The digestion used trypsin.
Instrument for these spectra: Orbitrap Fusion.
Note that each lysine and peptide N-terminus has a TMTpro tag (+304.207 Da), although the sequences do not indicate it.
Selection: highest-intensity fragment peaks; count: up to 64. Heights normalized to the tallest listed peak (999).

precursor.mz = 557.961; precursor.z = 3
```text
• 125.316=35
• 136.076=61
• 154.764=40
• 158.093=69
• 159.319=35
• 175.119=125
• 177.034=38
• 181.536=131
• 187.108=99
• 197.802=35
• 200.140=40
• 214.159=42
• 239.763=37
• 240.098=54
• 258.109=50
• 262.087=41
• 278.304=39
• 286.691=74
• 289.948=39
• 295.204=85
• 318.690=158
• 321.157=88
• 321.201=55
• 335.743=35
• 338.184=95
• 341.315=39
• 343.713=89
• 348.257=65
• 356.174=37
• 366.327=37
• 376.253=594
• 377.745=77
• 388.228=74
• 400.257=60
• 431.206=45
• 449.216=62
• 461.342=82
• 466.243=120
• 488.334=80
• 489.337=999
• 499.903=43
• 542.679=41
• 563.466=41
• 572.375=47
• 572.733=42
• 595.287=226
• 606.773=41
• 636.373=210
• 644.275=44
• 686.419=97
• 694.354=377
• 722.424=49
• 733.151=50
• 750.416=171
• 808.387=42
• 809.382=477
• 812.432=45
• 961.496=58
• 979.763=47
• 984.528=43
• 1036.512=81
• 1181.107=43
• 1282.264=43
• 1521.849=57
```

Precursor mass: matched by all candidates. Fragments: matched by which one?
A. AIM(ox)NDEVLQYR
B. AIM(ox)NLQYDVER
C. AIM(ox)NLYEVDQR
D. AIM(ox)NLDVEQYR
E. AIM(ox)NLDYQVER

Answer: D

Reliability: confident
Fragment assignments:
b_2	489.337
b_1	376.253
y_6	809.382
y_5	694.354
y_4	595.287
b_3	636.373
b_4	750.416
y_1	175.119
y_3	466.243
b_4-CH4SO	686.419
y_2	338.184
y_2-NH3	321.157
a_2	461.342
y_8	1036.512
y_1-NH3	158.093
a_1	348.257
y_3-NH3	449.216
Y immonium	136.076
b_6-NH3	961.496
internal-EQ-H2O	240.098
internal-EQ	258.109
a_4	722.424
b_3-CH4SO	572.375
internal-M(ox)N	262.087